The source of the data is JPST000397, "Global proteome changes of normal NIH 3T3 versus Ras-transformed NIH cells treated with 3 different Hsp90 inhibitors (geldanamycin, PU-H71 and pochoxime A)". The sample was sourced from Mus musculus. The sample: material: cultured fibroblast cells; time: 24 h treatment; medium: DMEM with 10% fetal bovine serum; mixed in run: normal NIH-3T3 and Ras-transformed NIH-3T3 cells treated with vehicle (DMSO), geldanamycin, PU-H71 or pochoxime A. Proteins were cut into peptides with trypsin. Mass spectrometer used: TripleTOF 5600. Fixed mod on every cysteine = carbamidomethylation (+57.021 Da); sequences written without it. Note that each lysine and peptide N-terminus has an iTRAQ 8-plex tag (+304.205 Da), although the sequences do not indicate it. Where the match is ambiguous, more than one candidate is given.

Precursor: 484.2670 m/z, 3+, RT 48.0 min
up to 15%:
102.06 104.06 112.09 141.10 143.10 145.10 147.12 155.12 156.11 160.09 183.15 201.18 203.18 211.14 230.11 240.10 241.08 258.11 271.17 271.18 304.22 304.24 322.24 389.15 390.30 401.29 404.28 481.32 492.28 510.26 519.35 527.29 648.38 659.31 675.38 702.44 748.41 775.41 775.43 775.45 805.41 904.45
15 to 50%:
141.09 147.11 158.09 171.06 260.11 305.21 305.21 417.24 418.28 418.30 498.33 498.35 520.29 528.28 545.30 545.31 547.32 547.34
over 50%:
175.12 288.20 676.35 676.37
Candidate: LEEVMQELR, 99%
Modifications: only the fixed ones
Elemental formula: C55[13C]7H107N16[15N]O20S
Calculated mass: 1449.7804 Da
Precursor mass error: -0.9 ppm
Bond coverage: 8 of 8
Protein: Coronin-1B (Coro1b, Q9WUM3)
Position in protein: 448-456
Protein's organism: Mus musculus
Peak assignments:
104.06,Imm-M
112.09,Imm-R-NH3
158.09,y1-NH3
175.12,y1
260.11,int(MQ)
288.20,y2
305.21,whole tag
389.15,int(MQE)
390.30,a1
417.24,y3
418.30,b1
519.35,a2
527.29,y4-H2O
528.28,y4-NH3
545.30,y4
547.34,b2
648.38,a3
659.31,y5-NH3
676.35,y5
676.37,b3
775.41,y6
775.45,b4
904.45,y7